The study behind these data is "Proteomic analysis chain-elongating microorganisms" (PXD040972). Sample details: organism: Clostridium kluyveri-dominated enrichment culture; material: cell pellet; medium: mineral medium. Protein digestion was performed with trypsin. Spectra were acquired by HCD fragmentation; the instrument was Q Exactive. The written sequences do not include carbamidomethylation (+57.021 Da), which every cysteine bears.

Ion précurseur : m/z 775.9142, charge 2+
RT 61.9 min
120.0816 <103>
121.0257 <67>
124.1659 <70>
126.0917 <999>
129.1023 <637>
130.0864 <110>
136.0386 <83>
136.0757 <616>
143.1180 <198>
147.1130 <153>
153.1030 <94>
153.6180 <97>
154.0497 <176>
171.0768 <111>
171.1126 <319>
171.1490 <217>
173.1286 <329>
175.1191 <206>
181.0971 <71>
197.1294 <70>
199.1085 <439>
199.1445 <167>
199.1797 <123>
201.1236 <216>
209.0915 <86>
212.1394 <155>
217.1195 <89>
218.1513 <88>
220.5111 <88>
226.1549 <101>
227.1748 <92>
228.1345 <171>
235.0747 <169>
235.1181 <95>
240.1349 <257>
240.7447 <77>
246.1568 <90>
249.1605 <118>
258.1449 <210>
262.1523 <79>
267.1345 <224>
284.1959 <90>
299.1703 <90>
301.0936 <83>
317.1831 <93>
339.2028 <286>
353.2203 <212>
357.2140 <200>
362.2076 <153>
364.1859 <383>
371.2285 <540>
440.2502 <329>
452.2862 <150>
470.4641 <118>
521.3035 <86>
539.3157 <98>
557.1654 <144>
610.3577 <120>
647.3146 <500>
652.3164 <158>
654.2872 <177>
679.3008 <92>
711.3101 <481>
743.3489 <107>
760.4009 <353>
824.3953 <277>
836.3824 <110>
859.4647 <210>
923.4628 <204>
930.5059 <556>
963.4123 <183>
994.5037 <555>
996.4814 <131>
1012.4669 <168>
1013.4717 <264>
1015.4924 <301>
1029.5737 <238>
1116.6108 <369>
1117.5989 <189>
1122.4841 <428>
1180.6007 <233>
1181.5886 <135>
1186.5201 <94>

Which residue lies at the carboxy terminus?
Residue: arginine (R).

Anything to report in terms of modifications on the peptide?
Yes. Modification list: acetylation on K3 and oxidation on M13.

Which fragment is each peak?
126.0917 K(ac)-NH3 immonium; 143.1180 K(ac) immonium; 173.1286 a2; 175.1191 y1; 201.1236 b2; 240.1349 int SVA-H2O; 258.1449 int SVA; 262.1523 y2; 284.1959 int AVL; 339.2028 int K(ac)SV-H2O; 353.2203 b3-H2O; 357.2140 int K(ac)SV; 371.2285 b3; 440.2502 b4-H2O; 521.3035 b11²⁺; 539.3157 b5-H2O; 610.3577 b6-H2O; 647.3146 y7-CH4SO; 654.2872 y6; 711.3101 y7; 760.4009 y8-CH4SO; 824.3953 y8; 859.4647 y9-CH4SO; 923.4628 y9; 930.5059 y10-CH4SO; 994.5037 y10; 1029.5737 y11-CH4SO; 1180.6007 y12

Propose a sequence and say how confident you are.
SIK(ac)SVAVLGSGTM(ox)SR
Certainty: 0.85
Close rivals: (ac)-SIKSVAVLGSGTM(ox)SR (confidence 0.10)
The site of the modification is ambiguous.

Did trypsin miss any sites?
No.

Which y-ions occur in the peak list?
y1, y2, y6, y7, y8, y9, y10 and y12.

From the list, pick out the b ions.
b2, b3 and b11.

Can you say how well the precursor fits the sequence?
The theoretical m/z is 775.9140, which gives an error of +0.3 ppm.